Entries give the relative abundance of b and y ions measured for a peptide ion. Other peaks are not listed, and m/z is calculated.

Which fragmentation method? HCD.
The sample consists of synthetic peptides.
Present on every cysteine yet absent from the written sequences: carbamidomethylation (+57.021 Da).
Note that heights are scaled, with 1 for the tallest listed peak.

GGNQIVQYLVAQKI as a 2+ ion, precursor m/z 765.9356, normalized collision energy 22
229.093; 0.070 <b(3)> / 260.197; 0.640 <y(2)> / 357.152; 0.300 <b(4)>
388.255; 0.220 <y(3)> / 459.293; 1.000 <y(4)> / 470.236; 0.450 <b(5)>
558.361; 0.460 <y(5)> / 569.304; 0.270 <b(6)> / 651.893; 0.060 <y(11)²⁺>
671.445; 0.190 <y(6)> / 697.363; 0.140 <b(7)> / 700.388; 0.090 <b(13)²⁺>
708.914; 0.050 <y(12)²⁺> / 834.508; 0.270 <y(7)> / 860.426; 0.140 <b(8)>
962.567; 0.470 <y(8)> / 973.510; 0.260 <b(9)> / 1061.635; 0.850 <y(9)>
1072.579; 0.480 <b(10)> / 1143.616; 0.150 <b(11)> / 1174.719; 0.220 <y(10)>
1271.674; 0.220 <b(12)> / 1302.778; 0.020 <y(11)>

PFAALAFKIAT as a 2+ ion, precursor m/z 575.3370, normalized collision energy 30
120.066; 0.210 <y(1)> / 191.103; 0.130 <y(2)> / 245.128; 1.000 <b(2)>
304.187; 0.010 <y(3)> / 316.166; 0.910 <b(3)> / 387.203; 0.650 <b(4)>
423.747; 0.060 <b(8)²⁺> / 432.282; 0.210 <y(4)> / 480.289; 0.200 <b(9)²⁺>
500.287; 0.290 <b(5)> / 515.808; 0.130 <b(10)²⁺> / 571.324; 0.340 <b(6)>
579.350; 0.220 <y(5)> / 650.387; 0.310 <y(6)> / 718.392; 0.230 <b(7)>
763.471; 0.190 <y(7)> / 834.508; 0.170 <y(8)> / 846.487; 0.150 <b(8)>
905.545; 0.320 <y(9)> / 959.571; 0.090 <b(9)> / 1030.608; 0.060 <b(10)>
1052.614; 0.130 <y(10)>

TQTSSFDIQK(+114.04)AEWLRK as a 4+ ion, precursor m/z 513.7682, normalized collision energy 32
147.113; 0.160 <y(1)> / 230.114; 0.650 <b(2)> / 301.692; 0.090 <y(4)²⁺>
303.214; 0.160 <y(2)> / 331.161; 0.150 <b(3)> / 401.732; 0.050 <y(6)²⁺>
416.298; 0.230 <y(3)> / 429.251; 0.090 <y(9)³⁺> / 505.225; 0.110 <b(5)>
522.801; 0.490 <y(7)²⁺> / 586.830; 0.510 <y(8)²⁺> / 602.377; 0.450 <y(4)>
643.372; 0.550 <y(9)²⁺> / 700.886; 1.000 <y(10)²⁺> / 731.420; 0.330 <y(5)>
767.321; 0.140 <b(7)> / 774.420; 0.310 <y(11)²⁺> / 802.457; 0.540 <y(6)>
817.936; 0.430 <y(12)²⁺> / 861.452; 0.210 <y(13)²⁺> / 1044.595; 0.230 <y(7)>
1172.653; 0.080 <y(8)>